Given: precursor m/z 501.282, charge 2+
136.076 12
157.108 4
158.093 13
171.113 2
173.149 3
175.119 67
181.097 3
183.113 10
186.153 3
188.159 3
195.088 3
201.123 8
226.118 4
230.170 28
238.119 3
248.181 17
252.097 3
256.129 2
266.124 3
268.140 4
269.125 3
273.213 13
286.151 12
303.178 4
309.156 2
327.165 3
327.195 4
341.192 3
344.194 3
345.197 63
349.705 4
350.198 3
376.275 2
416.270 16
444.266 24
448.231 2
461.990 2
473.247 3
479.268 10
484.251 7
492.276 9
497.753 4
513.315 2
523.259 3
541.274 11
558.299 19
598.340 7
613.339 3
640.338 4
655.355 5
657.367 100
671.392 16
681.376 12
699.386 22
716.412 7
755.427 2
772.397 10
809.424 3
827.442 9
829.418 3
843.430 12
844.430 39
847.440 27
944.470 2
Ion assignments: 175.119: y1; 303.178: y2; 558.299: y5; 657.367: y6; 345.197: b1; 444.266: b2; 598.340: b4; 699.386: b5; 827.442: b6; 157.108: y1-18; 158.093: y1-17; 286.151: y2-17; 484.251: y4-17; 541.274: y5-17; 640.338: y6-17; 681.376: b5-18; 416.270: a2; 671.392: a5; 492.276: precursor-18^2; 238.119: int GPT-18; 256.129: int GPT; 309.156: int PTQ-18; 327.165: int PTQ; 230.170: cleaved tag
Best hit: [+229.1629]-DVGPTQR (highly likely)
Chemical formula: C39[13C]4H73N12[15N]O14; Calculated monoisotopic mass: 1000.5504 Da; Explained intensity: 64%; Cleavages seen: 5 of 6; Protein: Dedicator of cytokinesis protein 1 (DOCK1, Q14185); Organism: Homo sapiens; Neutral mass: 1000.549 Da; Order taken from the database: G3-P4

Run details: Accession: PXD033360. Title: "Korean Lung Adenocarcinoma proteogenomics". Sample source (organism): Homo sapiens. Recorded for this sample: material: lung tissue; clinical group: never-smoker lung adenocarcinoma without EGFR or ALK alteration; extract: tryptic peptides, high-pH reversed-phase fraction, global proteome; fraction: 18. Enzyme used for proteolysis: trypsin. Fragment spectra were generated by HCD and measured on Q Exactive.